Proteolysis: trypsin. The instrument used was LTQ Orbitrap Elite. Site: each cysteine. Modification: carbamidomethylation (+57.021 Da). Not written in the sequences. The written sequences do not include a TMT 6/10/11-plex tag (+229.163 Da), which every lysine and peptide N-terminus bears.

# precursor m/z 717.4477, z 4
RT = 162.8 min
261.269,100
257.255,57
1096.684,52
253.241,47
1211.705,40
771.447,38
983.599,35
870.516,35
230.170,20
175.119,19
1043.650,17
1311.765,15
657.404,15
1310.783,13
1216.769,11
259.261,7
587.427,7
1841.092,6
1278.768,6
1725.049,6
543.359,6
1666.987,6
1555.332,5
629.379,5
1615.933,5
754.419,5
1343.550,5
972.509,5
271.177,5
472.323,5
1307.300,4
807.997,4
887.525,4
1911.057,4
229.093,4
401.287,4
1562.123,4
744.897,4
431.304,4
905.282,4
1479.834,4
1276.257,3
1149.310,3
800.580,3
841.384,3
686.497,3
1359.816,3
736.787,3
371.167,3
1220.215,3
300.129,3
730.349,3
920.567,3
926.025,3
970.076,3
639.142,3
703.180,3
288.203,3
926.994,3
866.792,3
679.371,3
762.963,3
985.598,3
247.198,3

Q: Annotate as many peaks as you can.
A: y(1) = 175.119 | y(2) = 288.203 | y(3) = 401.287 | y(4) = 472.323 | y(5) = 543.359 | y(6) = 657.404 | y(7) = 771.447 | y(8) = 870.516 | y(9) = 983.599 | y(10) = 1096.684 | y(11) = 1211.705 | y(12) = 1310.783 | y(14) = 1725.049 | y(16)++ = 970.076 | b(1) = 587.427 | b(2) = 686.497 | b(5) = 1043.650 | y(2)-NH3 = 271.177 | y(7)-NH3 = 754.419 | internal-NN = 229.093 | internal-NNA = 300.129 | internal-NNAA = 371.167 | internal-DVGK = 629.379 | tag ion = 230.170

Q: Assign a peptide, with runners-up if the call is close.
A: KVIEDVGKVDLLVNNAAIIR
P(correct): 99%

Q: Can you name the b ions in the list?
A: b1, b2 and b5.

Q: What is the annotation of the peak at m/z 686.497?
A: The peak at m/z 686.497 is the ion b(2), which here means the first 2 residues (KV), charge 1+.

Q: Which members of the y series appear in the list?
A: y1, y2, y3, y4, y5, y6, y7, y8, y9, y10, y11, y12, y14 and y16.

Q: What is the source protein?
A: L-xylulose reductase (MGAL_10B008410, A0A8B6DA65), residues 47 to 66 (other genes whose proteins hold it: 1).